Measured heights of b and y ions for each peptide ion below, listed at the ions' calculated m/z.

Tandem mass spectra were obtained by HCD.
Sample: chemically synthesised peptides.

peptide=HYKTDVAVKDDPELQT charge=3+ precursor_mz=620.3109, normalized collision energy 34
120.066 390 y(1)
248.124 240 y(2)
301.130 999 b(2)
323.153 140 b(5)++
361.208 30 y(3)
372.687 100 b(6)++
408.206 80 b(7)++
429.224 100 b(3)
457.740 80 b(8)++
473.230 10 y(8)++
521.788 20 b(9)++
530.272 60 b(4)
579.301 150 b(10)++
636.815 470 b(11)++
645.299 220 b(5)
685.341 100 b(12)++
744.367 200 b(6)
749.862 739 b(13)++
806.404 170 b(14)++
815.405 290 b(7)
870.434 10 b(15)++
914.473 370 b(8)
945.452 20 y(8)
1042.568 50 b(9)
1157.595 30 b(10)
1272.622 110 b(11)

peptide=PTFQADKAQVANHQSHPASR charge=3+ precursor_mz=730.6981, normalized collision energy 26
175.119 105 y(1)
199.108 263 b(2)
346.176 105 b(3)
391.699 53 y(7)++
430.241 736 y(4)
460.228 421 y(8)++
474.235 315 b(4)
517.250 210 y(9)++
545.272 105 b(5)
552.768 210 y(10)++
567.300 105 y(5)
602.302 105 y(11)++
654.332 684 y(6)
660.299 473 b(6)
701.850 263 y(13)++
704.852 421 b(13)++
765.898 736 y(14)++
768.881 631 b(14)++
782.390 578 y(7)
788.394 53 b(7)
812.397 368 b(15)++
823.411 631 y(15)++
858.930 894 y(16)++
859.431 894 b(8)
880.927 526 b(16)++
919.449 105 y(8)
922.959 473 y(17)++
996.493 999 y(18)++
1047.017 263 y(19)++
1271.638 53 b(12)

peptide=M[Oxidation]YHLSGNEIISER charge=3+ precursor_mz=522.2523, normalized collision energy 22
175.119 20 y(1)
252.642 100 y(4)++
304.162 20 y(2)
309.184 60 y(5)++
391.194 360 y(3)
410.176 50 b(7)++
474.698 380 b(8)++
504.278 999 y(4)
531.240 100 b(9)++
561.249 10 b(4)
587.782 10 b(10)++
617.362 160 y(5)
705.302 10 b(6)
746.404 20 y(6)
819.345 50 b(7)
948.388 340 b(8)
1061.472 60 b(9)

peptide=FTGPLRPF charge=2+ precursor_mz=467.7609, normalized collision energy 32
166.086 50 y(1)
249.123 100 b(2)
263.139 80 y(2)
315.192 170 y(5)++
343.703 30 y(6)++
419.240 80 y(3)
532.324 150 y(4)
629.377 210 y(5)
672.383 20 b(6)
686.398 999 y(6)
769.436 40 b(7)
787.446 320 y(7)

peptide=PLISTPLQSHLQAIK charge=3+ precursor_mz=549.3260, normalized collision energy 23
147.113 60 y(1)
211.144 470 b(2)
260.197 10 y(2)
324.228 110 b(3)
331.234 20 y(3)
398.737 10 y(7)++
411.260 20 b(4)
459.293 20 y(4)
462.767 10 y(8)++
512.308 30 b(5)
537.801 10 b(10)++
567.835 320 y(10)++
572.377 20 y(5)
594.343 10 b(11)++
609.361 40 b(6)
618.359 130 y(11)++
661.875 470 y(12)++
693.891 60 b(13)++
718.417 999 y(13)++
750.433 30 b(14)++
774.959 190 y(14)++
796.468 60 y(7)
924.526 30 y(8)
1134.663 30 y(10)

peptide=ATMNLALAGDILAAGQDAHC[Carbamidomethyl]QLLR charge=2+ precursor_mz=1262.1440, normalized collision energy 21
175.119 540 y(1)
288.203 135 y(2)
401.287 108 y(3)
531.260 135 b(5)
602.297 162 b(6)
689.376 270 y(5)
715.381 189 b(7)
786.418 297 b(8)
826.435 243 y(6)
843.439 108 b(9)
897.472 486 y(7)
958.466 351 b(10)
961.499 135 y(18)++
997.018 189 y(19)++
1012.499 216 y(8)
1053.560 189 y(20)++
1071.550 432 b(11)
1110.581 108 y(21)++
1140.558 162 y(9)
1176.102 135 y(22)++
1184.634 351 b(12)
1197.579 999 y(10)
1226.625 108 y(23)++
1255.672 756 b(13)
1268.616 729 y(11)
1326.709 324 b(14)
1339.654 972 y(12)
1452.738 567 y(13)
1565.822 270 y(14)
1626.816 135 b(17)
1680.849 108 y(15)
1697.853 108 b(18)
1737.870 459 y(16)
1834.912 108 b(19)
1921.991 162 y(18)